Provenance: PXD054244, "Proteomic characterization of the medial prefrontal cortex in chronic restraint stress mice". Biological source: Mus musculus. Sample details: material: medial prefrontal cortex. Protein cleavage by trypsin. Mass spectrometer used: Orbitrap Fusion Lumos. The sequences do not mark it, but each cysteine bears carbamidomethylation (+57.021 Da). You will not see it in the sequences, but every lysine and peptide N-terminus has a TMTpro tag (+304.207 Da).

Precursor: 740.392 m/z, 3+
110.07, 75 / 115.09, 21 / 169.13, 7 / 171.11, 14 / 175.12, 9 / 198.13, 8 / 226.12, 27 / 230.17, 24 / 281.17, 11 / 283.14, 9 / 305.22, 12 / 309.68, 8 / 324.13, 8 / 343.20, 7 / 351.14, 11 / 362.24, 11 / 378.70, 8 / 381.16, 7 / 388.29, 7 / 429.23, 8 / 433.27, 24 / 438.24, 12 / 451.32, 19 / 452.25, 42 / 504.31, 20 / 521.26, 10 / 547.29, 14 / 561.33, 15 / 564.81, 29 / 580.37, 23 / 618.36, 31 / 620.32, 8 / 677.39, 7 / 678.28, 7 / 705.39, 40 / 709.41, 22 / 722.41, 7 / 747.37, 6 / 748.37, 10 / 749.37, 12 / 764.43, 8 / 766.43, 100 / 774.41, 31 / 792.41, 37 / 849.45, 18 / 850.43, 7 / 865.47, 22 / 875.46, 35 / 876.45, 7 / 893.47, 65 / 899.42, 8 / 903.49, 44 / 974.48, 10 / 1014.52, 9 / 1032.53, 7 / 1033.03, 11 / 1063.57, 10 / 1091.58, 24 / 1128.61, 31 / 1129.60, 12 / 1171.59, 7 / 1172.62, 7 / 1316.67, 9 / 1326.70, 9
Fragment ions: 110.07 is imm(H), 198.13 is internal PQ-CO, 226.12 is internal PQ, 305.22 is whole tag, 324.13 is internal HGE, 362.24 is b1, 433.27 is b2, 451.32 is y1, 452.25 is y5++, 504.31 is b3, 561.33 is b4, 564.81 is y7++, 580.37 is y2, 618.36 is b5, 677.39 is a6, 678.28 is internal PQHGEE, 705.39 is b6, 709.41 is y3, 747.37 is b14-NH3++, 764.43 is a7, 766.43 is y4, 774.41 is b7-H2O, 792.41 is b7, 865.47 is a8, 875.46 is b8-H2O, 893.47 is b8, 903.49 is y5, 1014.52 is y6-NH3, 1063.57 is a10, 1091.58 is b10, 1128.61 is y7, 1316.67 is b12, 1326.70 is y9
Top hit: GAAGGSSTPTPQHGEEK
Certainty: 99%
Modified residues: only the fixed ones; Chemical formula: C81[13C]14H153N23[15N]4O33; Matched intensity: 73%; Bonds covered: 14 of 16; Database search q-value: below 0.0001; From protein: Leucine zipper putative tumor suppressor 3 (Lzts3, A2AHG0); Species: Mus musculus; Residues the ladder does not order: P9-T10, P11-Q12